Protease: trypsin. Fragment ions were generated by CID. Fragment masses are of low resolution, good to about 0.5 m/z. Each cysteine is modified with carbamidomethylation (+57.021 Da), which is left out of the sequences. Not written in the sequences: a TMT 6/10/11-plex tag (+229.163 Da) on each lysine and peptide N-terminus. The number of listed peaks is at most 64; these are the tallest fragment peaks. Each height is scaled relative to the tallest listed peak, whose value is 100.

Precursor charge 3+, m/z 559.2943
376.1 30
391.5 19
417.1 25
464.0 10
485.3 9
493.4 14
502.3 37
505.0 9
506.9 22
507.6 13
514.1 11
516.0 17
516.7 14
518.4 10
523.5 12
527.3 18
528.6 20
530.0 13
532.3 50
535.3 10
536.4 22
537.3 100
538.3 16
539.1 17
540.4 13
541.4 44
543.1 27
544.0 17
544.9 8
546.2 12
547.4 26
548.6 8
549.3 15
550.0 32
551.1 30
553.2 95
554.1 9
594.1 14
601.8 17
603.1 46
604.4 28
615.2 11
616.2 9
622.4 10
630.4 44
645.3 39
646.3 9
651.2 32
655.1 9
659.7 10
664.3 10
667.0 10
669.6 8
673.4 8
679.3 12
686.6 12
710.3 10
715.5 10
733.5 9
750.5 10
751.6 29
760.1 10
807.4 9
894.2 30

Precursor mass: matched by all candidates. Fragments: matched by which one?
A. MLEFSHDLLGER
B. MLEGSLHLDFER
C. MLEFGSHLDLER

Option C: MLEFGSHLDLER. Per candidate, the matched b and y ions number 8 for A, 6 for B and 15 for C.

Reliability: secure
Identified fragments: 417.1 [y3]; 532.3 [y4]; 645.3 [y5]; 464.0 [y8(2+)]; 537.3 [y9(2+)]; 601.8 [y10(2+)]; 603.1 [b3]; 807.4 [b5]; 894.2 [b6]; 630.4 [b9(2+)]; 553.2 [precursor-H2O(3+)]; 646.3 [y5 M+1]